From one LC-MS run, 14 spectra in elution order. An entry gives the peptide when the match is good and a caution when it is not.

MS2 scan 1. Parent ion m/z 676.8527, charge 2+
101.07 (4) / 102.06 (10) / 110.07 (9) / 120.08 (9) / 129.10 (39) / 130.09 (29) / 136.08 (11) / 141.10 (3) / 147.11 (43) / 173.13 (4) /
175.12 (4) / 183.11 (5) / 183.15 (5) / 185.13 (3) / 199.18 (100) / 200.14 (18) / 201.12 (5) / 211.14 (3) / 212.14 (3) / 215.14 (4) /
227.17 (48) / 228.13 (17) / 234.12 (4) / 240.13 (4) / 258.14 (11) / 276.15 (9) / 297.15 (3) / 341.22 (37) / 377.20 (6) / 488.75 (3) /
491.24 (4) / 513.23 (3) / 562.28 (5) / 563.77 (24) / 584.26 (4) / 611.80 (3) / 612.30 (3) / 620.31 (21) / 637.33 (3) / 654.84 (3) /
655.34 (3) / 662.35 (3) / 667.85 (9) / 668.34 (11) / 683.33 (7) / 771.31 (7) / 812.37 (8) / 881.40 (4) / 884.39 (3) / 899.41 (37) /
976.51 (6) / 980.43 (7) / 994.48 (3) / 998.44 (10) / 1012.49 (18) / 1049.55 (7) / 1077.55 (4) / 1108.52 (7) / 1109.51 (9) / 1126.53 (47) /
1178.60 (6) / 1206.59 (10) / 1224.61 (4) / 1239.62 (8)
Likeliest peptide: LLNLSEVANTEK and a sodium ion in place of a proton (+21.982 Da), position not fixed by the fragments (confidence 90%)
Protein: Pyrophosphate--fructose 6-phosphate 1-phosphotransferase (pfp, A3DCA6); Measured neutral mass: 1351.691 Da
Fragment assignments:
102.06	immonium E
129.10	y1-H2O
130.09	y1-NH3
147.11	y1
173.13	internal LS-CO
183.11	internal LS-H2O
199.18	a2
200.14	internal LN-CO
201.12	internal LS
227.17	b2
228.13	internal LN
258.14	y2-H2O
276.15	y2
341.22	b3
377.20	y3
491.24	y4
562.28	y5
563.77	y10²⁺
611.80	y11-NH3²⁺
612.30	y11-NH3²⁺ 13C
620.31	y11²⁺
667.85	precursor-H2O²⁺
668.34	precursor-NH3²⁺
812.37	y7
881.40	y8-H2O
899.41	y8
976.51	b9
994.48	y9-H2O
1012.49	y9
1049.55	a10
1077.55	b10
1108.52	y10-H2O
1109.51	y10-NH3
1126.53	y10
1178.60	a11
1206.59	b11
1239.62	y11

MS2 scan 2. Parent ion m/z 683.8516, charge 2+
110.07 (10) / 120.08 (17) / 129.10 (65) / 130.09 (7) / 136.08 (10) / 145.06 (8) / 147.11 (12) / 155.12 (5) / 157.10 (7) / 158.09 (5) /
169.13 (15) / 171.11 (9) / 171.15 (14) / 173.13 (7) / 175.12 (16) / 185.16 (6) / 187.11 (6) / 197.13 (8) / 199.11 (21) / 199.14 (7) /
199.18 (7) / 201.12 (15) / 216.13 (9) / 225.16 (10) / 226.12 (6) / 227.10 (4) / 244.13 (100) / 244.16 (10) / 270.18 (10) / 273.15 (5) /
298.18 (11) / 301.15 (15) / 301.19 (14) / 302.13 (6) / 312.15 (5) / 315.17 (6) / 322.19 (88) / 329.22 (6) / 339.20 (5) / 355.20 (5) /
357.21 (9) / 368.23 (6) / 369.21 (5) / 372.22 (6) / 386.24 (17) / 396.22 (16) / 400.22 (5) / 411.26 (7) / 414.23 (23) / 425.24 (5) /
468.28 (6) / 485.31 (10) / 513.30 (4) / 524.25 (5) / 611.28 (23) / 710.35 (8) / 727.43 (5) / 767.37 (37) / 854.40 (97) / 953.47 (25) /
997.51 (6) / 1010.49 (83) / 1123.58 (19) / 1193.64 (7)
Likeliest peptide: SGVLGVSGVSSDFR (confidence 75%); or other (confidence 25%)
Measured neutral mass: 1365.689 Da
Fragment assignments:
120.08	immonium F
129.10	internal GV-CO
145.06	b2
157.10	internal GV
158.09	y1-NH3
171.11	internal LG
175.12	y1
187.11	internal VS
216.13	a3
226.12	b3-H2O
244.13	b3
270.18	internal GVL
301.15	internal GVSG
322.19	y2
329.22	a4
339.20	b4-H2O
357.21	b4
386.24	a5
396.22	b5-H2O
414.23	b5
485.31	a6
513.30	b6
524.25	y4
611.28	y5
710.35	y6
767.37	y7
854.40	y8
953.47	y9
1010.49	y10
1123.58	y11

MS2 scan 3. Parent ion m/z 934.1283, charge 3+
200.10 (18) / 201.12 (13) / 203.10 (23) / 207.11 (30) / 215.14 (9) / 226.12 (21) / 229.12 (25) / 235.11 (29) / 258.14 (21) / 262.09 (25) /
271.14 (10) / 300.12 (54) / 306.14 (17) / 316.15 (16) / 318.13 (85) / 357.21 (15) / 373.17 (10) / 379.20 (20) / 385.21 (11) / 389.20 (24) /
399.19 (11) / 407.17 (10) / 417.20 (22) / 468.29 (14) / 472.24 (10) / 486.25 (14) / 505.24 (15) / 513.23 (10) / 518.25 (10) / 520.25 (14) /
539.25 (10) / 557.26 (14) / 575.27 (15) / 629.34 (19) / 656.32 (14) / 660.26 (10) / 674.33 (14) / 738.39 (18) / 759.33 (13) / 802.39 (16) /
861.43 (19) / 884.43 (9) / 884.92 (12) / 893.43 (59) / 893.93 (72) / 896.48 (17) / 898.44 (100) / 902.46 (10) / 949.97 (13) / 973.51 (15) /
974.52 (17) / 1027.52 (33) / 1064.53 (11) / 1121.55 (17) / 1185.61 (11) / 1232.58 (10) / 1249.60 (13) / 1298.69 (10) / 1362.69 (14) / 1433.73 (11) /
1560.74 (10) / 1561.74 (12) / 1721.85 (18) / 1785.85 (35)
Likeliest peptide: TTDVTGVVELPQGTE(me)MVMPGDHITMK (confidence 35%); or other (confidence 65%)
Measured neutral mass: 2799.363 Da
Fragment assignments:
201.12	internal VT
203.10	b2
215.14	internal IT
226.12	internal PQ
229.12	internal VE
258.14	internal VTG
300.12	b3-H2O
316.15	internal TDV
318.13	b3
357.21	internal VTGV
373.17	internal DVTG
379.20	y3
385.21	internal GVVE
389.20	a4
399.19	b4-H2O
407.17	internal PGDH
417.20	b4
518.25	b5
520.25	internal PGDHI
557.26	b6-H2O
575.27	b6
629.34	y5
656.32	b7-H2O
674.33	b7
884.43	b9-H2O
893.43	y16²⁺
893.93	y16²⁺ 13C
898.44	y8
949.97	y17²⁺
1560.74	y14
1561.74	y14 13C
1785.85	y16

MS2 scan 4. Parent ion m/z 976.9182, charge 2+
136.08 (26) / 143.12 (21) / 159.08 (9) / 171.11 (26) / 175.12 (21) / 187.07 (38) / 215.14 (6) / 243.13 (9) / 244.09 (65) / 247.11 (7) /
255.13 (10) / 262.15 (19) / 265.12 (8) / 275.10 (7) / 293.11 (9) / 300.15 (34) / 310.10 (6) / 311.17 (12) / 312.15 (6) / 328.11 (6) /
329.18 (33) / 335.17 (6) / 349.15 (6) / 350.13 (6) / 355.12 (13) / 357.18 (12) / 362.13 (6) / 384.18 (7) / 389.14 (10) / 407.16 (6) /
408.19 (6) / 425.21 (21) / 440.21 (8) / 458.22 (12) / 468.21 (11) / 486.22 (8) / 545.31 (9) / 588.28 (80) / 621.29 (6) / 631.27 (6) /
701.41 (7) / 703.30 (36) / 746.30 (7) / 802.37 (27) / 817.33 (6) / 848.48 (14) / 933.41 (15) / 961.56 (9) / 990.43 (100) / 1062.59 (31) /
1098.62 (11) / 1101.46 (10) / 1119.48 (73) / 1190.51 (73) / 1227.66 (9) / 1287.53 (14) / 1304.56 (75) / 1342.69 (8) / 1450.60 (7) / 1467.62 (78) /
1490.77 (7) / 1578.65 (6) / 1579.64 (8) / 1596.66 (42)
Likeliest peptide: unassigned
Measured neutral mass: 1951.822 Da

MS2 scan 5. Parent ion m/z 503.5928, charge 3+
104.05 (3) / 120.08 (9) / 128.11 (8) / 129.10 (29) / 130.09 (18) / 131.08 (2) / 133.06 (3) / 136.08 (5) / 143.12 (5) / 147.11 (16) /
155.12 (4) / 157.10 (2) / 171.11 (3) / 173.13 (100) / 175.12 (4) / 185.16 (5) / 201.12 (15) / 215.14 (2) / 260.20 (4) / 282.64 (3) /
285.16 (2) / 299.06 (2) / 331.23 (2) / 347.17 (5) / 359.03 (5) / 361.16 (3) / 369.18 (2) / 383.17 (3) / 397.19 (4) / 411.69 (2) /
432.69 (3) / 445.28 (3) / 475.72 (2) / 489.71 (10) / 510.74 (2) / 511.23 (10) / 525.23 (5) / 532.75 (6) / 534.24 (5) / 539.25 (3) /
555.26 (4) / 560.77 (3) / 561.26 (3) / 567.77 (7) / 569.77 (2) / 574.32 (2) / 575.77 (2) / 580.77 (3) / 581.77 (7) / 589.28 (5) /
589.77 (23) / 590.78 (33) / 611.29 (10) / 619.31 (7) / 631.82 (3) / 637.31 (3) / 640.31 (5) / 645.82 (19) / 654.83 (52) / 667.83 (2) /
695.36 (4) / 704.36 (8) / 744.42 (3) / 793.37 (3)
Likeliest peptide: TVAVNLEGIENALK and a calcium ion in place of two protons (+37.947 Da), position not fixed by the fragments (confidence 90%)
Protein: Methyl-coenzyme M reductase I subunit beta (mcrB, O27236); Measured neutral mass: 1507.757 Da
Fragment assignments:
129.10	y1-H2O
130.09	y1-NH3
143.12	internal VA-CO
147.11	y1
171.11	internal VA
173.13	a2
201.12	b2
260.20	y2
285.16	internal AVN
331.23	y3
445.28	y4
560.77	y10-H2O²⁺
561.26	y10-NH3²⁺
569.77	y10²⁺
574.32	y5
619.31	y11²⁺
645.82	y12-H2O²⁺
654.83	y12²⁺
695.36	y13-H2O²⁺
704.36	y13²⁺
744.42	y7

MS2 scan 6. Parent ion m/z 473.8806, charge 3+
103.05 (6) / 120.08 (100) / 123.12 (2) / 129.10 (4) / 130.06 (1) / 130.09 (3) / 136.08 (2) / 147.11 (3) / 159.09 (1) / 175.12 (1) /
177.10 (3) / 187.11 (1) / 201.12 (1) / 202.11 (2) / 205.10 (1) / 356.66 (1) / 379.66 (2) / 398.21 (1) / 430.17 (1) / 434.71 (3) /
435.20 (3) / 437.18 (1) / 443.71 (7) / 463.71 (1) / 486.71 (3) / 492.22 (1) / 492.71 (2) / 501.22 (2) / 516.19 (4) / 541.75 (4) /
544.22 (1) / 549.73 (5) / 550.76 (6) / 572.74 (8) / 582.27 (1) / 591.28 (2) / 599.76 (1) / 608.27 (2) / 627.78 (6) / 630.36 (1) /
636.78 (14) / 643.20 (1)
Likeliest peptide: FGDVDAFPLC(cam)IK plus a calcium ion in place of two protons (+37.947 Da), site not determined (confidence 90%)
Protein: Malic protein NAD-binding protein (Cthe_0344, A3DCA3); Measured neutral mass: 1418.620 Da
Fragment assignments:
120.08	immonium F
129.10	y1-H2O
130.09	y1-NH3
147.11	y1
177.10	a2
205.10	b2
492.22	y8-H2O²⁺
492.71	y8-NH3²⁺
501.22	y8²⁺
541.75	y9-H2O²⁺
550.76	y9²⁺
599.76	y10-NH3²⁺
608.27	y10²⁺
627.78	y11-H2O²⁺
630.36	y5
636.78	y11²⁺
643.20	b6

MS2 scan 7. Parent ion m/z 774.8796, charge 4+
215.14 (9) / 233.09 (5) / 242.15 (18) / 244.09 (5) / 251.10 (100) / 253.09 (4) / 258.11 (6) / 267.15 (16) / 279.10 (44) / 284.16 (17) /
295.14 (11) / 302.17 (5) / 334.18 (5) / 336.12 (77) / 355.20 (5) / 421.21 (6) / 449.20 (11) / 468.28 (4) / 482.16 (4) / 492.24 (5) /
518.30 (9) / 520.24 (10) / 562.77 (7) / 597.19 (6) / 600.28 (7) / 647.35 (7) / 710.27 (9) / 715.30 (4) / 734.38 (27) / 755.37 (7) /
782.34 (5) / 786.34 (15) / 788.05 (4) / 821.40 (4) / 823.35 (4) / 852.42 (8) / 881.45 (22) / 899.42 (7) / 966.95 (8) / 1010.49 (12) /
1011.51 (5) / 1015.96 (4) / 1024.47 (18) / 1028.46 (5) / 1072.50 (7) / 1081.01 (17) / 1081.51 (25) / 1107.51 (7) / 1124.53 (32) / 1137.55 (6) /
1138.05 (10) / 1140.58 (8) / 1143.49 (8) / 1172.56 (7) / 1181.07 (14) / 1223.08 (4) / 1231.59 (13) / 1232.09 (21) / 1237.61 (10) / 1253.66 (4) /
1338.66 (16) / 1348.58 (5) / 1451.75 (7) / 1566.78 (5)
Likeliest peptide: DYGLALTSLIDNDHDITINEFSENTKR with an M+2 precursor (confidence 99%)
PTMs: none; Protein: Cell division protein FtsA (ftsA, A3DCK3); Measured neutral mass: 3095.489 Da (M+2 peak)
Fragment assignments:
215.14	internal LT
242.15	internal GLA
244.09	internal NE
251.10	a2
253.09	internal DH
279.10	b2
284.16	internal LTS-H2O
302.17	internal LTS
334.18	internal YGL
336.12	b3
421.21	a4
449.20	b4
482.16	internal DNDH
492.24	a5
518.30	y4
520.24	b5
562.77	y9²⁺
647.35	y5
734.38	b7
821.40	b8
852.42	y14²⁺
881.45	y7
966.95	y16²⁺
1010.49	y8
1015.96	y17-NH3²⁺
1024.47	y17²⁺
1072.50	y18-NH3²⁺
1081.01	y18²⁺
1081.51	y18²⁺ 13C
1107.51	y9-NH3
1124.53	y9
1137.55	y19²⁺
1138.05	y19²⁺ 13C
1172.56	b21-NH3²⁺
1181.07	b21²⁺
1223.08	y21-NH3²⁺
1231.59	y21²⁺
1232.09	y21²⁺ 13C
1237.61	y10
1338.66	y11
1451.75	y12
1566.78	y13

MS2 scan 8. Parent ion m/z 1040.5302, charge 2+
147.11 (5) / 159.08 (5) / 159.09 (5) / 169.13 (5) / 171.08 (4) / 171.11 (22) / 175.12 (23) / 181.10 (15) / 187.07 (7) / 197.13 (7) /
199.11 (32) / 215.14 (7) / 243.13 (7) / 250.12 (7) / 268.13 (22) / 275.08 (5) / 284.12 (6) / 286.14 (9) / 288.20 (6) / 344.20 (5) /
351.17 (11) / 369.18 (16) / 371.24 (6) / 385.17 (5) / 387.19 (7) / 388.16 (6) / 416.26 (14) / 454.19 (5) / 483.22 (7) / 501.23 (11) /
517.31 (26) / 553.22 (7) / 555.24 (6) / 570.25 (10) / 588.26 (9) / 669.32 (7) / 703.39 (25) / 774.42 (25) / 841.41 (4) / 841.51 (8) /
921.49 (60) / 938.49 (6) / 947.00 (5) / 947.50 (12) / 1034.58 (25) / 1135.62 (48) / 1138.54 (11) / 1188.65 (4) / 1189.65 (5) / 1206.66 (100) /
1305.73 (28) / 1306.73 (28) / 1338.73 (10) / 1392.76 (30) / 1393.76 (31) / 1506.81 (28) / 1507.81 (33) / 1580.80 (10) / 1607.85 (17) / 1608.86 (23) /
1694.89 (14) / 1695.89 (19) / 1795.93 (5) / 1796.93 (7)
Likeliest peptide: GEPTSTNSVATIFAWTGALR with an M+1 precursor (confidence 99%)
PTMs: none; Protein: Isocitrate dehydrogenase [NADP] (icd, L7VQD5); Measured neutral mass: 2079.046 Da (M+1 peak)
Fragment assignments:
159.08	a2
159.09	immonium W
171.11	internal VA
175.12	y1
181.10	internal PT-H2O
187.07	b2
197.13	internal TI-H2O
199.11	internal PT
215.14	internal TI
268.13	internal PTS-H2O
284.12	b3
286.14	internal PTS
288.20	y2
385.17	b4
387.19	internal PTST
416.26	y4
454.19	b5-H2O
501.23	internal PTSTN
517.31	y5
555.24	b6-H2O
588.26	internal PTSTNS
703.39	y6
774.42	y7
921.49	y8
938.49	y18-NH3²⁺
947.00	y18²⁺
947.50	y18²⁺ 13C
1034.58	y9
1135.62	y10
1188.65	y11-H2O
1189.65	y11-H2O 13C
1206.66	y11
1305.73	y12
1306.73	y12 13C
1392.76	y13
1393.76	y13 13C
1506.81	y14
1507.81	y14 13C
1607.85	y15
1608.86	y15 13C
1694.89	y16
1695.89	y16 13C
1795.93	y17
1796.93	y17 13C

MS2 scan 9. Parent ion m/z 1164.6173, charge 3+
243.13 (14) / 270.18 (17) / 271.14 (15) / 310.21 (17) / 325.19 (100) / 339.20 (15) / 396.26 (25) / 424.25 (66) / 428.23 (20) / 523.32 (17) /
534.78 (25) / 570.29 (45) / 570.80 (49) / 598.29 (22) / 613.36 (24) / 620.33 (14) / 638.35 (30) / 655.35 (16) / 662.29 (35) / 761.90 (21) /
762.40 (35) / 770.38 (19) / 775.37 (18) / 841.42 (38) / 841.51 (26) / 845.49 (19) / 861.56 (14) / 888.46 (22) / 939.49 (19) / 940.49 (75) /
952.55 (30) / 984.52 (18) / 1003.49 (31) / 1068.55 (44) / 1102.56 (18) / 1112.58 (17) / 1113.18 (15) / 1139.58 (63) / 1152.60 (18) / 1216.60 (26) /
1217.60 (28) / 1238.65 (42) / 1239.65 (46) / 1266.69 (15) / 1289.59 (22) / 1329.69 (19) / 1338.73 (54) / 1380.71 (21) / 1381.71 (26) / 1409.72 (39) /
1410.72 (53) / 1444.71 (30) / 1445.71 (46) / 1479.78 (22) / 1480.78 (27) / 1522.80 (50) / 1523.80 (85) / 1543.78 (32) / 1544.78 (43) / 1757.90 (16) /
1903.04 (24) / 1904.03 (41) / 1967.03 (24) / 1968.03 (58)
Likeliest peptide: GVIFHTDAVQAVGNIPINVVDLNVDLLSM(ox)SGHK with an M+3 precursor (confidence 75%); or GVIFHTDAVQAVGNIPIN(deam)VVDLNVDLLSM(ox)SGHK with an M+2 precursor (confidence 20%)
A deamidated peptide is hard to tell from a heavier isotope of the unmodified one.
Protein: Cysteine desulfurase IscS (iscS, A3DDC6); Measured neutral mass: 3490.830 Da (M+3 peak)
Fragment assignments under the best match:
270.18	b3
271.14	internal VGN
325.19	internal NIP
424.25	internal PINV
428.23	y4
523.32	internal PINVV
534.78	b10²⁺
570.29	b11²⁺
570.80	b11²⁺ 13C
598.29	y6-CH4SO
638.35	internal PINVVD
655.35	b6
662.29	y6
761.90	b15²⁺
762.40	b15²⁺ 13C
770.38	b7
775.37	y7
841.42	b8
888.46	y8
939.49	y9-CH4SO
940.49	b9
1003.49	y9
1068.55	b10
1102.56	y10
1139.58	b11
1152.60	y11-CH4SO
1216.60	y11
1217.60	y11 13C
1238.65	b12
1239.65	b12 13C
1329.69	y12
1380.71	y13-CH4SO
1381.71	a14
1409.72	b14
1410.72	b14 13C
1444.71	y13
1445.71	y13 13C
1479.78	y14-CH4SO
1480.78	y14-CH4SO 13C
1522.80	b15
1523.80	b15 13C
1543.78	y14
1544.78	y14 13C
1903.04	y18-CH4SO
1904.03	y18-CH4SO 13C
1967.03	y18
1968.03	y18 13C

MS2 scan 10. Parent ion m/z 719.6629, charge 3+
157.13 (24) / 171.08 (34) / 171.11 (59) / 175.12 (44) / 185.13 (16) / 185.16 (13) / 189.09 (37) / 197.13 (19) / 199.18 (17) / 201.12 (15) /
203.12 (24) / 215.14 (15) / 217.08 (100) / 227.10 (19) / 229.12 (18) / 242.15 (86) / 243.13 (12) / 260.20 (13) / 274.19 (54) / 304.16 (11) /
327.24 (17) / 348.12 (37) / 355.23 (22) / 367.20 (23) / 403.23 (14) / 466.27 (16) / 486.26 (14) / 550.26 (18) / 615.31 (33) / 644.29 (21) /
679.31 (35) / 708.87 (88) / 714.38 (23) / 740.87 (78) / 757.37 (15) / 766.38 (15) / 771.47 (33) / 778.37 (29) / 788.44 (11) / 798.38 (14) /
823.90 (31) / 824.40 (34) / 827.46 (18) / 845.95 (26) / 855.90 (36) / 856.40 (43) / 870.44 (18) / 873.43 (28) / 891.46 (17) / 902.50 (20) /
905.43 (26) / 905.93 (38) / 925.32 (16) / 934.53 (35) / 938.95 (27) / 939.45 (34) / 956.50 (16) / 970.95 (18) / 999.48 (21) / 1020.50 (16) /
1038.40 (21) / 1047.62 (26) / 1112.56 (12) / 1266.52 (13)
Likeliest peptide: TDMVDDPELVELVEM(ox)EVR + a sodium ion in place of a proton (+21.982 Da) (site open) (confidence 90%)
Protein: Elongation factor Tu (tuf, B5Y989); Measured neutral mass: 2155.967 Da
Fragment assignments:
175.12	y1
189.09	a2
217.08	b2
274.19	y2
348.12	b3
403.23	y3
486.26	y4-CH4SO
550.26	y4
615.31	y5-CH4SO
679.31	y5
708.87	y12-CH4SO²⁺
714.38	y6-CH4SO
740.87	y12²⁺
766.38	y13-CH4SO²⁺
778.37	y6
798.38	y13²⁺
823.90	y14-CH4SO²⁺
824.40	y14-CH4SO²⁺ 13C
827.46	y7-CH4SO
855.90	y14²⁺
856.40	y14²⁺ 13C
873.43	y15-CH4SO²⁺
891.46	y7
905.43	y15²⁺
905.93	y15²⁺ 13C
925.32	b8
938.95	y16-CH4SO²⁺
939.45	y16-CH4SO²⁺ 13C
956.50	y8-CH4SO
970.95	y16²⁺
1020.50	y8
1038.40	b9
1266.52	b11

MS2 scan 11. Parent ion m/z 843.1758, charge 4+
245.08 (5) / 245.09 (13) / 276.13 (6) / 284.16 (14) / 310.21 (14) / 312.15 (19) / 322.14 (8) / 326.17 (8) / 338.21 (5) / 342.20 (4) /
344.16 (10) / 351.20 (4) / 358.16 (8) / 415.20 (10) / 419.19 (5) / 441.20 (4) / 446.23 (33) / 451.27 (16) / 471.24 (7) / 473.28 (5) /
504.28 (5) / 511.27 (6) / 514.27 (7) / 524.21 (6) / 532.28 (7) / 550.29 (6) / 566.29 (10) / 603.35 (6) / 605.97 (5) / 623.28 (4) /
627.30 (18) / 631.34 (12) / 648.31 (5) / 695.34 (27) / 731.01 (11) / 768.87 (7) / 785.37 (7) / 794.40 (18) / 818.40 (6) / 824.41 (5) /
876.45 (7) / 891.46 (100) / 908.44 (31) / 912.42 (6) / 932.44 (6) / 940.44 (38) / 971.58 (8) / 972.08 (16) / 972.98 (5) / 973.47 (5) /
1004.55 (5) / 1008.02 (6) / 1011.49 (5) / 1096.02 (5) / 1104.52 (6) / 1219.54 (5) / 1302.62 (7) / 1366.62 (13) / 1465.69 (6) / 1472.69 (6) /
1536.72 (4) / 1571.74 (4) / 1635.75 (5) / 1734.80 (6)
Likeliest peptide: TGYPIVYTSADSVFQIAAHEDVIPVEDLYR with an M+1 precursor (confidence 90%)
PTMs: none; Protein: Phosphopentomutase (deoB, B5Y8P0); Measured neutral mass: 3368.674 Da (M+1 peak)
Fragment assignments:
310.21	internal PIV
322.14	b3
326.17	internal PVE
358.16	internal EDL
419.19	b4
441.20	internal PVED
446.23	y7²⁺
451.27	y3
473.28	internal YPIV
504.28	a5
514.27	b5-H2O
532.28	b5
566.29	y4
603.35	a6
631.34	b6
695.34	y5
794.40	b7
891.46	y7
1004.55	y8
1008.02	y17²⁺

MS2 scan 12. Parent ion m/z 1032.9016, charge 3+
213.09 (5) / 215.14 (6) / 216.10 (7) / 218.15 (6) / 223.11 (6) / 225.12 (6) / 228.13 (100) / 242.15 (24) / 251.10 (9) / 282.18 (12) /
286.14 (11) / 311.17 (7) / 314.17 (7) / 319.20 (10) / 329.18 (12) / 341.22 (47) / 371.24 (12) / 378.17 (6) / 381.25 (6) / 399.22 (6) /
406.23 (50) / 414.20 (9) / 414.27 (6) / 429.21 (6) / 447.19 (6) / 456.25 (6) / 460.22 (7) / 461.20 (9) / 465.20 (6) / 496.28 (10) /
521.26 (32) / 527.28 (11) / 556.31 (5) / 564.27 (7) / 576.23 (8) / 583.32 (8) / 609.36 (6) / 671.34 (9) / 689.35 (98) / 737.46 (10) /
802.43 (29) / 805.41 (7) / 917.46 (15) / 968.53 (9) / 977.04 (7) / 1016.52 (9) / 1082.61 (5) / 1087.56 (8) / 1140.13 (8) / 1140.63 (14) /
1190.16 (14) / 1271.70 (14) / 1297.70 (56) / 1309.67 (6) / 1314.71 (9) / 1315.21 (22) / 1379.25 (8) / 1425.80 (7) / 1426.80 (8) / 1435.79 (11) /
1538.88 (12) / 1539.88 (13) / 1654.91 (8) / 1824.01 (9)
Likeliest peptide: NILQSYVDVLQGLDLKPLAVDIPAN(deam)STAK (confidence 99%)
PTMs: deamidation on N25; Protein: Type IV pilus assembly protein PilM (Cthe_0656, A3DD62); Measured neutral mass: 3095.683 Da
Fragment assignments:
216.10	internal QS
218.15	y2
223.11	internal SY-CO
228.13	b2
242.15	internal LQ
251.10	internal SY
282.18	internal PLA
286.14	internal GLD
311.17	internal LQS-H2O
314.17	internal VDV
319.20	y3
329.18	internal LQS
341.22	b3
378.17	internal YVD
381.25	internal PLAV
399.22	internal GLDL
406.23	y4
414.20	internal QGLD
456.25	internal DVLQ
465.20	internal SYVD
496.28	internal PLAVD
521.26	y5
556.31	b5
609.36	internal PLAVDI
671.34	y7-H2O
689.35	y7
802.43	y8
917.46	y9
1016.52	y10
1082.61	y21²⁺
1087.56	y11
1140.13	y22²⁺
1140.63	y22²⁺ 13C
1297.70	y13
1314.71	y25²⁺
1315.21	y25²⁺ 13C
1425.80	y14
1426.80	y14 13C
1538.88	y15
1539.88	y15 13C
1824.01	y18

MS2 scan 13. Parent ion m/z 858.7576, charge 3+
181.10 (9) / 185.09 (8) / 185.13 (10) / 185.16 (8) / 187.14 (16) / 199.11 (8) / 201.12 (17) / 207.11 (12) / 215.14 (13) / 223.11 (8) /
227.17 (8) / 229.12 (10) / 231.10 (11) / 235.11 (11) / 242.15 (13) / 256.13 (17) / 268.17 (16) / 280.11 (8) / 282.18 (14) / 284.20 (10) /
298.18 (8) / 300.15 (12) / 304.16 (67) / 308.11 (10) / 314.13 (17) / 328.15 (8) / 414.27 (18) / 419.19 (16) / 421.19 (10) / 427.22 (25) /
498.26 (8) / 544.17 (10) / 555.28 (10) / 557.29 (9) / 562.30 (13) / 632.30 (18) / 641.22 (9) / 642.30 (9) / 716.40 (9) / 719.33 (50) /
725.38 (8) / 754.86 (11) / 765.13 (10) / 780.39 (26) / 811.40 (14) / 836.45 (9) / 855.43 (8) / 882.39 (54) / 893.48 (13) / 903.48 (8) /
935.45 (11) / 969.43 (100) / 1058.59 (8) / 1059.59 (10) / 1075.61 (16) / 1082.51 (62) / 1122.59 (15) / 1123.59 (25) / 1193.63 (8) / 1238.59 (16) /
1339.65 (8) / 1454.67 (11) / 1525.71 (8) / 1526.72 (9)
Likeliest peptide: SSVC(cam)FLAGLLADTGVLSYSNVDER with an M+1 precursor (confidence 99%)
PTMs: carbamidomethylation on C4; Protein: DHH family (COPRO5265_0943, B5Y925); Measured neutral mass: 2573.251 Da (M+1 peak)
Fragment assignments:
185.13	internal LA
201.12	internal LS
227.17	internal LL
242.15	internal LAG
256.13	b3-H2O
280.11	internal C(cam)F-CO
284.20	internal GLL
300.15	internal LAD
304.16	y2
308.11	internal C(cam)F
419.19	y3
421.19	internal C(cam)FL
632.30	y5
719.33	y6
882.39	y7
935.45	b9
969.43	y8
1082.51	y9
1238.59	y11
1339.65	y12
1454.67	y13
1525.71	y14
1526.72	y14 13C

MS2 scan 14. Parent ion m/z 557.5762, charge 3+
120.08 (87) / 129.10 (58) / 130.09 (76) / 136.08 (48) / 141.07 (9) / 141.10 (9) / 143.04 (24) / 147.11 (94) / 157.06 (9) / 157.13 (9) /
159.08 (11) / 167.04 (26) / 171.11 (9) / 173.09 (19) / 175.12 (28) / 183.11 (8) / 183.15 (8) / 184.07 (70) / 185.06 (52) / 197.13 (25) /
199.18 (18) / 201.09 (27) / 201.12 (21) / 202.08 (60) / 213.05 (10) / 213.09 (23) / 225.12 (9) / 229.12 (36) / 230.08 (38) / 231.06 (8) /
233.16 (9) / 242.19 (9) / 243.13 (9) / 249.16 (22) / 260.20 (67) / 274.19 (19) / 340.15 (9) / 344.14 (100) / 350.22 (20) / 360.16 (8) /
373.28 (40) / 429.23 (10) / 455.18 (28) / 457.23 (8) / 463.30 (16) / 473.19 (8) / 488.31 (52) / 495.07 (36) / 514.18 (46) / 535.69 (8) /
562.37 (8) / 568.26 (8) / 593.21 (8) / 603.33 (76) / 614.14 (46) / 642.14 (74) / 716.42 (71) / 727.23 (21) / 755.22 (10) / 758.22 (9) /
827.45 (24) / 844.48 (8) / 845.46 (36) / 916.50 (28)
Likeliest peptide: NDPDFLAELDDLLK with an iron(III) ion in place of three protons (+52.911 Da) (unlocalised) (confidence 90%)
Protein: Tryptophan synthase beta chain (trpB, A3DFB4); Measured neutral mass: 1669.707 Da
Fragment assignments:
120.08	immonium F
129.10	y1-H2O
130.09	y1-NH3
147.11	y1
173.09	internal AE-CO
201.09	internal AE
201.12	internal LD-CO
202.08	a2
213.05	b2-NH3
213.09	internal DP
225.12	internal EL-H2O
229.12	internal LD
230.08	b2
231.06	internal DD
242.19	y2-H2O
243.13	internal EL
260.20	y2
344.14	internal LDD
373.28	y3
457.23	internal LDDL
473.19	internal ELDD
488.31	y4
495.07	b4
603.33	y5
614.14	a5
642.14	b5
716.42	y6
727.23	a6
755.22	b6
827.45	y7-H2O
845.46	y7
916.50	y8

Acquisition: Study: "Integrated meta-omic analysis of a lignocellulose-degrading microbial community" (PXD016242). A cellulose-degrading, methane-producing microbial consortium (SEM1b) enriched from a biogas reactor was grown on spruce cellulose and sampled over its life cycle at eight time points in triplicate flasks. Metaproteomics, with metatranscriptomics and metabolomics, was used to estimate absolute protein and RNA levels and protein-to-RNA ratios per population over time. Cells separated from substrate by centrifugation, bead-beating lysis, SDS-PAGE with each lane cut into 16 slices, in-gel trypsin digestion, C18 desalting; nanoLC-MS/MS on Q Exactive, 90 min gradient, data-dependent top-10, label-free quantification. Sample conditions: organism: SEM1b microbial consortium (Ruminiclostridium thermocellum, Coprothermobacter proteolyticus, Methanothermobacter thermautotrophicus and others); material: cells from culture; medium: spruce cellulose medium; time: 18 h. The protein sample was treated with trypsin for digestion. The measurements used Q Exactive as the mass spectrometer and HCD for fragmentation.